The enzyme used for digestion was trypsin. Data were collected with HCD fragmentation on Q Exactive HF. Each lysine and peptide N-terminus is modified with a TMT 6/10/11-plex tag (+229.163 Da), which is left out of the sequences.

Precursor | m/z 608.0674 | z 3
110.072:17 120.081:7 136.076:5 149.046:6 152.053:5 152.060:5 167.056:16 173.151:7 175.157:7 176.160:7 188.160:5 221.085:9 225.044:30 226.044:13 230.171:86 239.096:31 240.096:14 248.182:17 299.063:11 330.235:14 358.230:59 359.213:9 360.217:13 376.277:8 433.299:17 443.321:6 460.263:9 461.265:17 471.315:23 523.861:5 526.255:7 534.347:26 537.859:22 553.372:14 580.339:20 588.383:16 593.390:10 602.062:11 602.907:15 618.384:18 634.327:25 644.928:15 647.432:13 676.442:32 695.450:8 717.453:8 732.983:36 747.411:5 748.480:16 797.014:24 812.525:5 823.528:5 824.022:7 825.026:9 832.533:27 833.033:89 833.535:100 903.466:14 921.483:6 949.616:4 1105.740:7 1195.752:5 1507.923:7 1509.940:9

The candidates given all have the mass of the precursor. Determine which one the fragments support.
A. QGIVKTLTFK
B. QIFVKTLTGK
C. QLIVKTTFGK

Which one? B, QIFVKTLTGK.

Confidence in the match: 99%
Ions assigned: y1+ 376.277, y2+ 433.299, y3+ 534.347, y4+ 647.432, y5+ 748.480, y6+ 1105.740, y6++ 553.372, y7++ 602.907, y8++ 676.442, y9++ 732.983, b1+ 358.230, b2+ 471.315, b3+ 618.384, b4+ 717.453, b5++ 537.859, b6++ 588.383, b7++ 644.928, b8++ 695.450, a1+ 330.235, a2+ 443.321, precursor-H2O+++ 602.062, imm(F) 120.081, tag ion 230.171